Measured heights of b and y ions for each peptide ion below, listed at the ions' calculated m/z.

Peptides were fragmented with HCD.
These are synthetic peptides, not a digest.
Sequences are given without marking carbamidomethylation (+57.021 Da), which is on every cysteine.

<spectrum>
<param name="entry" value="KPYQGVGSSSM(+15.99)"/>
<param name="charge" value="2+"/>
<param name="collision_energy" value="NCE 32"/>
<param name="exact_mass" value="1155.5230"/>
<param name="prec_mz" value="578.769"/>
<masses>166.05 226.15 253.09 340.12 389.22 427.15 484.17 517.28 574.30 583.24 640.26 673.37 730.39 768.32 817.42 904.45 991.48 1028.44</masses>
<heights>100 9 49 10 4 3 9 6 4 2 5 18 15 4 19 23 23 8</heights>
<assignment>"y1" "b2" "y2" "y3" "b3" "y4" "y5" "b4" "b5" "y6" "y7" "b6" "b7" "y8" "b8" "b9" "b10" "y10"</assignment>
</spectrum>

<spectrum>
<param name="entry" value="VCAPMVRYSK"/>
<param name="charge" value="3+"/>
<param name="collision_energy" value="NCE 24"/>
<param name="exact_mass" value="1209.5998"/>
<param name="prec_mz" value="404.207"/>
<masses>147.11 260.11 331.14 392.21 440.74 476.26 553.31 556.27 652.38 783.42 880.47</masses>
<heights>6 17 3 4 92 100 4 93 7 13 44</heights>
<assignment>"y1" "b2" "b3" "y6++" "y7++" "y8++" "y4" "y9++" "y5" "y6" "y7"</assignment>
</spectrum>

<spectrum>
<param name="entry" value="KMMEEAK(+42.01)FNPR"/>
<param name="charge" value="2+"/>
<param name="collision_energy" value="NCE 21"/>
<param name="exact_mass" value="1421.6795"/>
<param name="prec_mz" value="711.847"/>
<masses>175.12 260.14 272.17 386.21 391.18 533.28 647.80 649.27 720.31 774.43 890.41 903.47 1032.51 1151.52 1163.55 1294.59</masses>
<heights>5 21 33 12 7 32 40 11 9 44 24 50 37 24 100 85</heights>
<assignment>"y1" "b2" "y2" "y3" "b3" "y4" "y10++" "b5" "b6" "y6" "b7" "y7" "y8" "b9" "y9" "y10"</assignment>
</spectrum>

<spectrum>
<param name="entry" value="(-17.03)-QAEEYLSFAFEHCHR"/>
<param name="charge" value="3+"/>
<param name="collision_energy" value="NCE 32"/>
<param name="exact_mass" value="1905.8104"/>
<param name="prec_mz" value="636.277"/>
<masses>175.12 183.08 305.14 312.12 312.18 369.66 441.16 443.19 472.21 478.71 552.25 595.76 604.22 609.27 652.30 733.84 738.31 798.36 885.38 956.42 1103.48 1190.52</masses>
<heights>23 22 6 34 7 2 36 14 16 27 35 100 7 29 65 39 20 11 26 22 7 12</heights>
<assignment>"y1" "b2" "y4++" "b3" "y2" "y5++" "b4" "y6++" "y3" "y7++" "y8++" "y9++" "b5" "y4" "y10++" "y11++" "y5" "y12++" "y6" "y7" "y8" "y9"</assignment>
</spectrum>

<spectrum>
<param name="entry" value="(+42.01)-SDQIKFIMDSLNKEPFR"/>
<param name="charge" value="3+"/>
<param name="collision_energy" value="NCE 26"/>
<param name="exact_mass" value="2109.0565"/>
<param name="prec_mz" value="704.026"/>
<masses>175.12 245.08 322.19 338.69 373.14 395.71 419.24 452.26 486.22 495.77 548.28 553.29 560.77 604.29 618.81 675.35 676.38 748.88 761.38 790.42 812.93 846.42 869.47 874.47 903.50 968.48 990.54 1005.51 1105.56 1120.53 1207.57 1320.65</masses>
<heights>16 2 2 9 45 27 55 13 27 100 44 12 6 7 14 19 34 50 13 43 58 25 24 17 5 4 5 5 5 28 5 4</heights>
<assignment>"y1" "b2" "y2" "y5++" "b3" "y6++" "y3" "y7++" "b4" "y8++" "y4" "y9++" "b9++" "b10++" "y10++" "y11++" "y5" "y12++" "b6" "y6" "y13++" "b14++" "y14++" "b7" "y7" "b16++" "y8" "b8" "y9" "b9" "b10" "b11"</assignment>
</spectrum>

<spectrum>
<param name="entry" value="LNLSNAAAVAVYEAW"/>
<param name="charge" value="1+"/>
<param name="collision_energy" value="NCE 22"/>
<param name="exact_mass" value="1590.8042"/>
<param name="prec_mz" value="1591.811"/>
<masses>568.24 613.33 684.37 755.40 854.47 925.51 979.49 1024.58 1050.53 1164.57 1187.64 1251.60 1316.68 1387.72</masses>
<heights>3 4 12 21 72 59 7 100 3 3 37 2 45 57</heights>
<assignment>"y4" "b6" "b7" "b8" "b9" "b10" "y9" "b11" "y10" "y11" "b12" "y12" "b13" "b14"</assignment>
</spectrum>

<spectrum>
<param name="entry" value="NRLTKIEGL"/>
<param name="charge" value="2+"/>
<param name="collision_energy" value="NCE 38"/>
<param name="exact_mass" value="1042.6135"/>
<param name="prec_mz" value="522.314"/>
<masses>132.10 189.12 271.15 318.17 363.73 384.24 428.26 456.77 485.28 559.34 613.38 660.39 726.46 855.50 912.53</masses>
<heights>28 25 14 4 17 8 17 8 38 2 100 2 22 10 3</heights>
<assignment>"y1" "y2" "b2" "y3" "b6++" "b3" "b7++" "b8++" "b4" "y5" "b5" "y6" "b6" "b7" "b8"</assignment>
</spectrum>

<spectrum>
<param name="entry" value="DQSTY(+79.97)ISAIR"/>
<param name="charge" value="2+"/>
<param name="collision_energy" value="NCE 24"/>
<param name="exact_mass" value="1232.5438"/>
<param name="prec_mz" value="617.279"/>
<masses>175.12 244.09 288.20 331.12 359.24 432.17 446.27 452.22 495.74 559.36 559.77 675.20 788.29 802.39 903.43 946.36 990.47</masses>
<heights>8 76 5 12 7 1 19 5 30 20 4 3 2 25 34 1 100</heights>
<assignment>"y1" "b2" "y2" "b3" "y3" "b4" "y4" "y7++" "y8++" "y5" "y9++" "b5" "b6" "y6" "y7" "b8" "y8"</assignment>
</spectrum>